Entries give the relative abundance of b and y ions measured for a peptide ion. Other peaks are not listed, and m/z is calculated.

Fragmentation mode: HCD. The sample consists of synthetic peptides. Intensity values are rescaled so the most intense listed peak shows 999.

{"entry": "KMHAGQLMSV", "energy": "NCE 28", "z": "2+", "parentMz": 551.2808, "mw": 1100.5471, "peakList": [[984.475, 160, "b9"], [973.459, 20, "y9"], [897.443, 889, "b8"], [842.419, 70, "y8"], [766.403, 769, "b7"], [705.360, 30, "y7"], [653.319, 250, "b6"], [634.323, 20, "y6"], [525.260, 40, "b5"], [492.741, 500, "b9^2"], [468.239, 110, "b4"], [449.225, 569, "b8^2"], [397.202, 140, "b3"], [383.705, 649, "b7^2"], [336.159, 140, "y3"], [327.163, 80, "b6^2"], [260.143, 50, "b2"], [205.118, 999, "y2"], [118.086, 150, "y1"]]}

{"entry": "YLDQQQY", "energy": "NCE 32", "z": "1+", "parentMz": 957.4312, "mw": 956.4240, "peakList": [[776.357, 100, "b6"], [648.299, 519, "b5"], [520.240, 579, "b4"], [438.198, 90, "y3"], [392.182, 799, "b3"], [310.140, 220, "y2"], [277.155, 999, "b2"], [182.081, 370, "y1"]]}

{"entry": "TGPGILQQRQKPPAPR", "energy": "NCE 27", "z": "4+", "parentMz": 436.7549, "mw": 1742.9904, "peakList": [[744.942, 80, "y13^2"], [716.431, 20, "y12^2"], [659.889, 100, "y11^2"], [604.349, 10, "b11^2"], [603.347, 60, "y10^2"], [548.322, 190, "y15^3"], [539.319, 40, "b6"], [537.314, 150, "y5"], [529.314, 569, "y14^3"], [523.967, 30, "b15^3"], [496.963, 310, "y13^3"], [477.956, 60, "y12^3"], [440.262, 220, "y4"], [402.567, 10, "y10^3"], [397.238, 999, "y7^2"], [343.209, 10, "y3"], [272.172, 20, "y2"], [269.161, 150, "y5^2"], [159.076, 100, "b2"]]}

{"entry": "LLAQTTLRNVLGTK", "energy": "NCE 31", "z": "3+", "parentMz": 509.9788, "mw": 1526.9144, "peakList": [[1102.658, 20, "y10"], [707.922, 260, "y13^2"], [651.380, 999, "y12^2"], [615.862, 120, "y11^2"], [551.833, 70, "y10^2"], [501.309, 20, "y9^2"], [418.266, 30, "y4"], [305.182, 70, "y3"], [248.160, 30, "y2"], [227.175, 120, "b2"], [147.113, 30, "y1"]]}